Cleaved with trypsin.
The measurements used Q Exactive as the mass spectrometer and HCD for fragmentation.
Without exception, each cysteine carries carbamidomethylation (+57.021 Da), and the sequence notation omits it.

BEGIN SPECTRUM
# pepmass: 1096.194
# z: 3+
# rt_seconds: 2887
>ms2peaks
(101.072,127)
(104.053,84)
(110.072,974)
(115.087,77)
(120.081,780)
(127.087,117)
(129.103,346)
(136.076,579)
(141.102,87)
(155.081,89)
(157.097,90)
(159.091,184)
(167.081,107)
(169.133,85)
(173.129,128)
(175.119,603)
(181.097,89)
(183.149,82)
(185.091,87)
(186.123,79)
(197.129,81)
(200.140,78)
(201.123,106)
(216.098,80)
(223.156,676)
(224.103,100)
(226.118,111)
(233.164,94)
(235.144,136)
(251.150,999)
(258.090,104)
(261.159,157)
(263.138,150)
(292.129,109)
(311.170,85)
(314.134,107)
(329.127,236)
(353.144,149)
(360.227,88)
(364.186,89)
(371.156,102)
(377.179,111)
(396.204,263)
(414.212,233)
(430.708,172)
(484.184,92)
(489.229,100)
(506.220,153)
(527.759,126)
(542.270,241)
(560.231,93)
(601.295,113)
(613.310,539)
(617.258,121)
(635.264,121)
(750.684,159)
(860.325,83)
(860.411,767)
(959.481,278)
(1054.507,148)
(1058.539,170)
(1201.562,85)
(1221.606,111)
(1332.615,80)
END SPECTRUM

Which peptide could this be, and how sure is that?
HLYQAPCALFMGPSEYTVYVVPKEESDR, confident, 99%

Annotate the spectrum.
imm. Q (101.072); imm. M (104.053); imm. H (110.072); imm. F (120.081); int GP-CO (127.087); imm. Y (136.076); int GP (155.081); int PS-CO (157.097); int PS-H2O (167.081); int VP-CO (169.133); int TV-CO (173.129); y1 (175.119); int PS (185.091); int VP (197.129); int TV (201.123); a2 (223.156); int LF-CO (233.164); int VY-CO (235.144); b2 (251.150); int PC (258.090); int LF (261.159); int VY (263.138); int YQ (292.129); int PSE (314.134); int APC (329.127); int YTV (364.186); int GPSE (371.156); y3 (377.179); b3-H2O (396.204); b3 (414.212); y7^2 (430.708); y4 (506.220); b9^2 (527.759); b4 (542.270); b10^2 (601.295); b5 (613.310); y5-H2O (617.258); y5 (635.264); y7 (860.411); y8 (959.481); b9 (1054.507); y9 (1058.539); y10 (1221.606); b11 (1332.615)

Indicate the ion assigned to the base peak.
Peak at m/z 251.150, assigned b2: the first 2 residues (HL), charge 1+.